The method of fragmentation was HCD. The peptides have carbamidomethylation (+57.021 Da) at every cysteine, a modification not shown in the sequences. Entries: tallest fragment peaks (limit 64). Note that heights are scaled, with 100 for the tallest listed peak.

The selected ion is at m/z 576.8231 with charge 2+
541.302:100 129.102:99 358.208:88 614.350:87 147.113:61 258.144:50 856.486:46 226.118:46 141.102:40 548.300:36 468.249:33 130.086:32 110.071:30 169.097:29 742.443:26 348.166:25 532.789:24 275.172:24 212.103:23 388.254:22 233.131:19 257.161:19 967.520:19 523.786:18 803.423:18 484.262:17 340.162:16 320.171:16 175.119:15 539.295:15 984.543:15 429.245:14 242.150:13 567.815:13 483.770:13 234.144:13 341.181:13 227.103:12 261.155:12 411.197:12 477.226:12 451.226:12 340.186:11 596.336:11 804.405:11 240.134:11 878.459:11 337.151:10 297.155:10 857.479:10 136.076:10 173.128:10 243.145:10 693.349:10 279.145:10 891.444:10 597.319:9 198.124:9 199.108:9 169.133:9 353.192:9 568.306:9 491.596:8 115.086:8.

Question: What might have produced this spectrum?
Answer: APQNKPELQK
Confidence in the match: very high, 99%

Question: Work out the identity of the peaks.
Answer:
y1-H2O	129.102
y1-NH3	130.086
a2	141.102
y1	147.113
b2	169.097
internal-PQ-CO	198.124
internal-PE-CO	199.108
internal-PQ	226.118
internal-PE	227.103
internal-LQ	242.150
internal-NK	243.145
y2-H2O	257.161
y2-NH3	258.144
y2	275.172
b3-H2O	279.145
b3	297.155
internal-PQN	340.162
internal-PEL	340.186
y3	388.254
b4	411.197
y8-H2O 2+	483.770
y8-NH3 2+	484.262
y9-NH3 2+	532.789
b5	539.295
y9 2+	541.302
p-H2O 2+	567.815
p-NH3 2+	568.306
y5-H2O	596.336
y5-NH3	597.319
y5	614.350
y6	742.443
y7	856.486
y8-NH3	967.520
y8	984.543

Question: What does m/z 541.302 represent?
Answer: The ion observed at m/z 541.302 is y9 2+. It represents the last 9 residues (PQNKPELQK), charge 2+.

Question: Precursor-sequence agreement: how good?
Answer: The theoretical value, m/z 576.8222, yields a relative error of +1.5 ppm.

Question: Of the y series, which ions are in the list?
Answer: y1, y2, y3, y5, y6, y7, y8 and y9.